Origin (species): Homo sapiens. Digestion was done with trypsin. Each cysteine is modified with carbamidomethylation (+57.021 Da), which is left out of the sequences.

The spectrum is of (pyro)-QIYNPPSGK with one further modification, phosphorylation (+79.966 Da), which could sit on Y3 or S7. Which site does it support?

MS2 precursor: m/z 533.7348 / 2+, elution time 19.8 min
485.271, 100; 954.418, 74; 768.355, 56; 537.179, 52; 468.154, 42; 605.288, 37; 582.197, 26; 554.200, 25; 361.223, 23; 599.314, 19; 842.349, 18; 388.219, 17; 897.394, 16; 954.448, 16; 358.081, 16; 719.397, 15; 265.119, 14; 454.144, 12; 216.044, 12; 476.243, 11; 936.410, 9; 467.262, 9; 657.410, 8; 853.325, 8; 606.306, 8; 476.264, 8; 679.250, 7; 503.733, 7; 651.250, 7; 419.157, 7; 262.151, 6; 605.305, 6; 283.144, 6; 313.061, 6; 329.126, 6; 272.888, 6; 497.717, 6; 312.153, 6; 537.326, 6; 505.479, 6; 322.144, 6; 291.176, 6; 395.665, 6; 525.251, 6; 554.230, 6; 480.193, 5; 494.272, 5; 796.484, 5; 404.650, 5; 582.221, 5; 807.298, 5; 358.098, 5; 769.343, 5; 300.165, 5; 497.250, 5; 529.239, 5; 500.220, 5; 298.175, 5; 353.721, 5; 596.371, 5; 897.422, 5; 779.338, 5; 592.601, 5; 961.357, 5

Looking at b3 at 468.154, y5 at 485.271 and b4 at 582.197, the match is with Y3, not with S7. With the modification at Y3, the peptide reads (pyro)-QIY(ph)NPPSGK.

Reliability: confident
Peak assignments: y5 = 485.271, b3 = 468.154, b4 = 582.197, a4 = 554.200, y6 = 599.314, y7 = 842.349, y4 = 388.219, immonium Y(ph) = 216.044, y5-H2O = 467.262, b5 = 679.250, a5 = 651.250, y6++ = 300.165